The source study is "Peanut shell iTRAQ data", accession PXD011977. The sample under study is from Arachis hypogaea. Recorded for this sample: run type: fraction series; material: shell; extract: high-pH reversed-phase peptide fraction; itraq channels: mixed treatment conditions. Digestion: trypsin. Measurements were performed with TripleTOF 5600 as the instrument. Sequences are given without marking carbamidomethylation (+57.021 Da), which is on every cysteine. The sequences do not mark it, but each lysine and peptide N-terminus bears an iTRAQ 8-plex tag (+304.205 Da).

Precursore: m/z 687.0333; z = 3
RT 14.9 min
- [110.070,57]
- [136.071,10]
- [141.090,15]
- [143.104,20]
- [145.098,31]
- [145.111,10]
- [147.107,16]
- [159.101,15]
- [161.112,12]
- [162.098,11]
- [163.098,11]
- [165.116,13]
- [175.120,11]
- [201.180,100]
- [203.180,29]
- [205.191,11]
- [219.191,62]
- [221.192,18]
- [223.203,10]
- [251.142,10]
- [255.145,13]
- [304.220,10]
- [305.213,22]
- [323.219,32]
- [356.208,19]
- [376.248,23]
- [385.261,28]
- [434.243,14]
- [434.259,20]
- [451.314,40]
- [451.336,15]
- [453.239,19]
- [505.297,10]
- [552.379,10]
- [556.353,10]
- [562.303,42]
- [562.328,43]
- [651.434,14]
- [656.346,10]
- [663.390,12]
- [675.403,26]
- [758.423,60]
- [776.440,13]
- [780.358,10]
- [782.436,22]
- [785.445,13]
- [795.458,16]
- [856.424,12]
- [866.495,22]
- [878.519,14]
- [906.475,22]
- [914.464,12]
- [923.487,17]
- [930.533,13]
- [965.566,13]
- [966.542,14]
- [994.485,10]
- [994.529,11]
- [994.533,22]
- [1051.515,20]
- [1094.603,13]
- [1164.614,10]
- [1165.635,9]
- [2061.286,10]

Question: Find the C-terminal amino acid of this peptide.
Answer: It is arginine (R).

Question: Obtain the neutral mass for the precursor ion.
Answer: Neutral mass = 3 × (m/z − 1.00728) = 2058.078 Da.

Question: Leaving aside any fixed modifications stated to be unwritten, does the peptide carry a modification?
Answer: Nope.

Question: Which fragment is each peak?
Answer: [(110.070, "imm H"), (175.120, "y1"), (255.145, "y2-NH3"), (305.213, "cleaved tag"), (356.208, "b4++"), (376.248, "b1"), (385.261, "y3"), (782.436, "b5"), (914.464, "y8"), (1051.515, "y9"), (1164.614, "y10")]

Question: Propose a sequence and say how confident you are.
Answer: APTHALLHEEGVDLPR 99%
Probably co-isolated: EAGITM[Oxidation]AVVADQTK, charge 3, m/z 686.71; its peaks: b2 505.297, b4 675.403, y4 795.458, y5 866.495, b6 923.487